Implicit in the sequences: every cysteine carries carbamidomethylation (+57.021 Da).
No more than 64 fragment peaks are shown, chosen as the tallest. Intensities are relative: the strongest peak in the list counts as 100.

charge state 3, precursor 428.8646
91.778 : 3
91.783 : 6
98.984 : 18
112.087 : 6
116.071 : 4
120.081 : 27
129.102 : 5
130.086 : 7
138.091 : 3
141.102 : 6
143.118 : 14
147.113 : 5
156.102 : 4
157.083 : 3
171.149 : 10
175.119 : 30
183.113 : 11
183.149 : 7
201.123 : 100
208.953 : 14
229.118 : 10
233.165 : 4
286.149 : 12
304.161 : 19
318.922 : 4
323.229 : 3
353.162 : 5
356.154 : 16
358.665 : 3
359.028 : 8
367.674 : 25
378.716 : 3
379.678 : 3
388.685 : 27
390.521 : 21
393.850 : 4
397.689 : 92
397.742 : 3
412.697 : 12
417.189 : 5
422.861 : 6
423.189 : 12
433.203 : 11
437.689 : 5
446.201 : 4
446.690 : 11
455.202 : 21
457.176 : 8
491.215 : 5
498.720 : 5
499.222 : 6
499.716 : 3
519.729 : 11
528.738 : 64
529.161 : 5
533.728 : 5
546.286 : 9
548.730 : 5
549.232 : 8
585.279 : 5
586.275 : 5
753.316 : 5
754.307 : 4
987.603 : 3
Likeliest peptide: DLFDPIIEER and a calcium ion in place of two protons (+37.947 Da), position not fixed by the fragments (prob. 90%)
Protein: Creatine kinase B-type (Ckb, Q04447); Location: 87-96; Protein's organism: Mus musculus; Measured neutral mass: 1283.572 Da
Ion assignments: 175.119 y1 +R; 304.161 y2 +E; 433.203 y3 +E; 546.286 y4 +I; 378.716 y6^2+ +PI; 455.202 y7^2+ +D(ca); 528.738 y8^2+ +F; 585.279 y9^2+ +L; 390.521 y9^3+; 229.118 b2 +DL; 529.161 b4 +FD(ca); 286.149 y2-18; 446.201 y7-18^2+; 446.690 y7-17^2+; 519.729 y8-18^2+; 201.123 a2; 422.861 parent-18^3+; 423.189 parent-17^3+; 112.087 R-17 immonium; 120.081 F immonium

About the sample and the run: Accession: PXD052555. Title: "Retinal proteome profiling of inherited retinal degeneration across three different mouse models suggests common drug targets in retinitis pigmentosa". Derived from Mus musculus. Conditions of this sample: material: retina; genotype: wild type; health: healthy; time: postnatal day 38; setting: dark rearing to postnatal day 28, then cyclic light rearing for 9 days; sex: male. The proteins underwent trypsin digestion. Fragmentation by HCD; spectra measured on Q Exactive.